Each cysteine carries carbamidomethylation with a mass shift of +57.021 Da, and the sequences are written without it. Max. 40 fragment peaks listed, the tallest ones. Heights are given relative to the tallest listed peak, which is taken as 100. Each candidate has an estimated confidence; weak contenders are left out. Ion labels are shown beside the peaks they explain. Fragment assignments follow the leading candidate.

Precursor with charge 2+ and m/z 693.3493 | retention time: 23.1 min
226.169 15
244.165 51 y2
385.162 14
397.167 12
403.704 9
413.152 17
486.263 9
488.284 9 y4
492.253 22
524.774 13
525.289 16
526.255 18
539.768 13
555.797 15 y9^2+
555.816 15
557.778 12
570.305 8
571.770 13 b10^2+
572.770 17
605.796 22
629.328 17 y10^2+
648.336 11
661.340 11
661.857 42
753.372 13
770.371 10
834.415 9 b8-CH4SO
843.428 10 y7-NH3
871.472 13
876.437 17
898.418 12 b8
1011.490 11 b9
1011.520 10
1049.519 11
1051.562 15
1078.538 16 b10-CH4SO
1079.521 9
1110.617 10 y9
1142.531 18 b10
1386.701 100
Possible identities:
- GAM[Oxidation]HLKDELMPK (prob. 90%)
Molecular formula: C59H100N16O18S2; Theoretical neutral mass: 1384.6843 Da; Mass error: -0.2 ppm; Explained intensity: 28%; Cleavages seen: 5 of 11; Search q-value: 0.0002; Protein match: Argininosuccinate synthase (argG, B8GXL9); Observed mass: 1384.684 Da

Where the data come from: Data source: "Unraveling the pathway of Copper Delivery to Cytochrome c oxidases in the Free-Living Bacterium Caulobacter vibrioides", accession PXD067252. Biological source: Caulobacter vibrioides NA1000. The sample: strain: NA1000; material: whole cells. Digestion was done with trypsin. The measurements were made on timsTOF Pro.